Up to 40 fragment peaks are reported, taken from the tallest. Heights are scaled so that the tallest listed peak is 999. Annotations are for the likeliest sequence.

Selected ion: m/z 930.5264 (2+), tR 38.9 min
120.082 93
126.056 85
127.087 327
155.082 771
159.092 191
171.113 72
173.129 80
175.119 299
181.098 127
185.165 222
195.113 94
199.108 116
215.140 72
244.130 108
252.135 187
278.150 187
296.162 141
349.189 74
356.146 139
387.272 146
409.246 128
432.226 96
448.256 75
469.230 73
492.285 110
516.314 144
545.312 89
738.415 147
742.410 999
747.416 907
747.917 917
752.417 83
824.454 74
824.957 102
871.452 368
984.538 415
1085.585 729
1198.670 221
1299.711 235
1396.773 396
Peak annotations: y(1) +R = 175.119, y(3) +LV = 387.272, y(4) +E = 516.314, y(6) +PE = 742.410, y(7) +E = 871.452, y(8) +L = 984.538, y(9) +T = 1085.585, y(10) +L = 1198.670, y(11) +T = 1299.711, y(12) +P = 1396.773, y(13)²⁺ +P = 747.416, y(15)²⁺ +PG = 824.454, y(13)-H2O²⁺ = 738.415, a(2) = 185.165, int PG-CO = 127.087, int PG = 155.082, int PT-CO = 171.113, int PT-H2O = 181.098, int PP = 195.113, int PT = 199.108, int TL = 215.140, int PGP = 252.135, int PPT-H2O = 278.150, int PPT = 296.162, int PGPP = 349.189, int EPE = 356.146, int PPTL = 409.246, int LEPE = 469.230, y(13)²⁺+i = 747.917, y(15)²⁺+i = 824.957
First choice: VIPGPPTLTLEPEELVR
Probability: 99%
Mods: none
Elemental formula: C85H142N20O26
Theoretical neutral mass: 1859.0404 Da
Observed mass: 1859.038 Da
Stretches of unproven order: V1-I2, P3-G4, P12-E13, L15-V16

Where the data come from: Digestion protease: trypsin. Which instrument and fragmentation? Q Exactive and HCD.